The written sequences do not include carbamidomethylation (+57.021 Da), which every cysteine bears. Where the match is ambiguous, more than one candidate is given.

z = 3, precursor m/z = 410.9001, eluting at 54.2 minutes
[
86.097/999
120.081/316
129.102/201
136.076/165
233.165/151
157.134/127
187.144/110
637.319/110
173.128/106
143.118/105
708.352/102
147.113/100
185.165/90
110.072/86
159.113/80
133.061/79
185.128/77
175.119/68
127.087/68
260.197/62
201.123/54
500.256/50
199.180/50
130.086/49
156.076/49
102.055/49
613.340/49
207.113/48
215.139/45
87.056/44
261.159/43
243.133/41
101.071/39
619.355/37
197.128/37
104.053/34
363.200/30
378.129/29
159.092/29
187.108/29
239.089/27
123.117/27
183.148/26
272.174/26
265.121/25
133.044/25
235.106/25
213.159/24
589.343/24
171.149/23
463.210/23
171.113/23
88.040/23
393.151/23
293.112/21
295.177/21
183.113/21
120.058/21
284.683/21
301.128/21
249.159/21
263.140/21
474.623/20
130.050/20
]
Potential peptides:
1. VLEYILHSTR, 70%
2. YKAHIETQIK, 10%
Measured neutral mass: 1229.678 Da
Peak labels, assuming the first: 86.097 [Imm-L/I]; 102.055 [Imm-E]; 110.072 [Imm-H]; 136.076 [Imm-Y]; 175.119 [y1]; 185.165 [a2]; 213.159 [b2]; 363.200 [y3]; 500.256 [y4]; 613.340 [y5]

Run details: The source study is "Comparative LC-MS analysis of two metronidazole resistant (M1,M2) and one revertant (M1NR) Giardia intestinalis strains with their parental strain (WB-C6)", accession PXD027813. Material from Giardia lamblia ATCC 50803 was analysed. Proteomic comparison of two UV-mutagenesis-derived, in vitro selected metronidazole-resistant Giardia intestinalis lines (M1, M2) and a spontaneous sensitive revertant (M1NR) with their parental line WB-C6, to find changes underlying metronidazole resistance. Four replicates per line were grown without metronidazole; M1 was also grown with 20 µM metronidazole. Recorded for this sample: material: trophozoite cells; medium: TYI-S-33; strain: WB-C6; genotype: parental, metronidazole sensitive. Protease used: trypsin. Instrument and fragmentation method: Q Exactive Plus, HCD.